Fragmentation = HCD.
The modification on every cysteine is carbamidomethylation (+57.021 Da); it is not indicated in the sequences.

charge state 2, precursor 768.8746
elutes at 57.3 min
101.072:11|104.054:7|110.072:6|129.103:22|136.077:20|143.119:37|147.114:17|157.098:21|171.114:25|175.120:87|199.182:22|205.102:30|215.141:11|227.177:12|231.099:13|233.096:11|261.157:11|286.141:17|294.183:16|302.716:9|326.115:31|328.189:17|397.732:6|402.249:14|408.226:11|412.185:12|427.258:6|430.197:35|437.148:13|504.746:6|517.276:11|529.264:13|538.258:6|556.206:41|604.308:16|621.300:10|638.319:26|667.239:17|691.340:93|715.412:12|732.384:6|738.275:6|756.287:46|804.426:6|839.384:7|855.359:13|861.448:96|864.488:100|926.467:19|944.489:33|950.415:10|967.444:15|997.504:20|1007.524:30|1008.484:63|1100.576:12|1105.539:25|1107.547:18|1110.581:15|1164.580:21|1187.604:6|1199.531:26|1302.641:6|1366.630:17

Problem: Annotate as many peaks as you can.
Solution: 175.120 -> y1, 402.249 -> y3, 517.276 -> y4, 604.308 -> y5, 691.340 -> y6, 804.426 -> y7, 861.448 -> y8, 1008.484 -> y9, 504.746 -> y9 2+, 1107.547 -> y10, 1164.580 -> y11, 1366.630 -> y13, 171.114 -> b2, 286.141 -> b3, 430.197 -> b5, 529.264 -> b6, 944.489 -> y9-CH4SO, 1100.576 -> y11-CH4SO, 1187.604 -> y12-CH4SO, 1302.641 -> y13-CH4SO, 412.185 -> b5-H2O, 143.119 -> a2, 129.103 -> internal-GV-CO, 157.098 -> internal-GV, 101.072 -> immonium Q, 104.054 -> immonium M

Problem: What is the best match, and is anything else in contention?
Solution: AVDSGVM[Oxidation]GISSDQVR
P(correct): 0.99

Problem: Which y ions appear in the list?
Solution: y1, y3, y4, y5, y6, y7, y8, y9, y10, y11 and y13.

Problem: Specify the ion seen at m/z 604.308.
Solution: mz=604.308; ion=y5; description=the last 5 residues (SDQVR), charge 1+

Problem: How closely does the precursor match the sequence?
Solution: The calculated m/z equals 768.8698; accordingly, the error equals +6.3 ppm.

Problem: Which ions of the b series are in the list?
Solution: b2, b3, b5 and b6.